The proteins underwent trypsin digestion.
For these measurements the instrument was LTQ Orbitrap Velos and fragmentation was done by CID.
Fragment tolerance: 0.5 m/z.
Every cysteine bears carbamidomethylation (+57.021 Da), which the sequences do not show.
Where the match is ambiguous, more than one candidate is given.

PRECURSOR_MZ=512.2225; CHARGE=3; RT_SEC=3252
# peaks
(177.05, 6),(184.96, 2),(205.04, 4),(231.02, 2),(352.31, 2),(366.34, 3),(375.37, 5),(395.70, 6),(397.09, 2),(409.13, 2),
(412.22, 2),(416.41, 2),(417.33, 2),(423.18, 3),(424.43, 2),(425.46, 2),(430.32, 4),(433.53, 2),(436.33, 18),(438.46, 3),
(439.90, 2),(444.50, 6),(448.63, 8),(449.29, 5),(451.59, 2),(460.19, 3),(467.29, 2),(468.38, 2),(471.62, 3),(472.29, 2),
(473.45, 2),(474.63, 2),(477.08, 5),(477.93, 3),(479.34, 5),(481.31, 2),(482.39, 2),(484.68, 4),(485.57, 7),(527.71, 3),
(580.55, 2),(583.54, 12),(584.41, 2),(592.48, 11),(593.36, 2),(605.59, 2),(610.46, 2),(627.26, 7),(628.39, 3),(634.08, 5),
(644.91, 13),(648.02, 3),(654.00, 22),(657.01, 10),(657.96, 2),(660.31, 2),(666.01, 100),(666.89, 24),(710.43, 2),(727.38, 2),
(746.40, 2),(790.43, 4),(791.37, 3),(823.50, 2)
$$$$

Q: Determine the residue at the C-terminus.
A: K, that is, lysine.

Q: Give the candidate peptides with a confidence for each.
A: GFM[+15.9949]ETYYDDHLK
How sure: near certain

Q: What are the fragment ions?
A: 205.04: b2; 395.70: y6++; 397.09: y3; 527.71: y8++; 583.54: y9-H2O++ or y9-NH3++; 592.48: y9++; 627.26: y5; 628.39: y5 isotope; 657.01: y10-H2O++; 666.01: y10++; 790.43: y6

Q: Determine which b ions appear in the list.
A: b2.

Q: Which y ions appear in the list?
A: y3, y5, y6, y8, y9 and y10.